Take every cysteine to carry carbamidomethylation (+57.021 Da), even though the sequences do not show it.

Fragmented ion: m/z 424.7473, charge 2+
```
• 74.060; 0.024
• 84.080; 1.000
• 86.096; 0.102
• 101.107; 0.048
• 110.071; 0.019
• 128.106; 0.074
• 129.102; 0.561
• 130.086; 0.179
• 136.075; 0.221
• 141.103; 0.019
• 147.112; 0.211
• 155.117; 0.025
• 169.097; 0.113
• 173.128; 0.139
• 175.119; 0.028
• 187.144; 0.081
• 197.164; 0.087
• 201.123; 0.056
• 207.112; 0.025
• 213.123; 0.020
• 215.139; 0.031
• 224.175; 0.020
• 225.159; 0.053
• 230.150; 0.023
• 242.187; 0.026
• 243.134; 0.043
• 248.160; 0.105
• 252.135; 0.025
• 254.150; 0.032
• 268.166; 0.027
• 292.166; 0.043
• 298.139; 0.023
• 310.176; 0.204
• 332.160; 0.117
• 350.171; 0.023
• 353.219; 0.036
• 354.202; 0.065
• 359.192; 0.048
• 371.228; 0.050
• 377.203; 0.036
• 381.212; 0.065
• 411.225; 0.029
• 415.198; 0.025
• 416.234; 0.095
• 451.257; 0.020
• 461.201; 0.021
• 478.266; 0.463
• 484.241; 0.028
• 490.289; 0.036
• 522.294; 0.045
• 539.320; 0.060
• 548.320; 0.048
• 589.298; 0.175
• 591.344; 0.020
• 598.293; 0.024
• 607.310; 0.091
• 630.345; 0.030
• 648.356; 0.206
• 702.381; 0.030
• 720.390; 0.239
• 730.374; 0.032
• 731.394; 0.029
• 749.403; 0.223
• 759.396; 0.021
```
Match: KLEPAYK, probability 0.99
Chemical formula: C40H65N9O11; Monoisotopic mass: 847.4804 Da; Error: -0.4 ppm; Explained intensity: 74%; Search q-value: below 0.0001; Protein match: protein disulfide-isomerase (TGME49_224060, A0A125YVC1); Organism: Toxoplasma gondii; Stretches of unproven order: none
Ion assignments: 147.11 (y1); 310.18 (y2); 381.21 (y3); 478.27 (y4); 607.31 (y5); 720.39 (y6); 242.19 (b2); 371.23 (b3); 539.32 (b5); 702.38 (b6); 129.10 (y1-H2O); 130.09 (y1-NH3); 292.17 (y2-H2O); 589.30 (y5-H2O); 224.18 (b2-H2O); 225.16 (b2-NH3); 353.22 (b3-H2O); 354.20 (b3-NH3); 451.26 (b4-NH3); 522.29 (b5-NH3); 101.11 (a1); 416.23 (precursor-NH3++); 141.10 (int(PA-CO)); 169.10 (int(PA)); 215.14 (int(LE-CO)); 243.13 (int(LE)); 298.14 (int(EPA)); 332.16 (int(PAY)); 411.23 (int(LEPA)); 461.20 (int(EPAY)); 84.08 (imm. K-NH3); 86.10 (imm. L/I); 136.08 (imm. Y)

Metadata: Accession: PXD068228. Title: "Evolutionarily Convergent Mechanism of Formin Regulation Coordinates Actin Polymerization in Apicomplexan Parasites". Material from Toxoplasma gondii ME49 was analysed. The peptides come from proteins digested with trypsin. Mass spectrometer: Orbitrap Eclipse.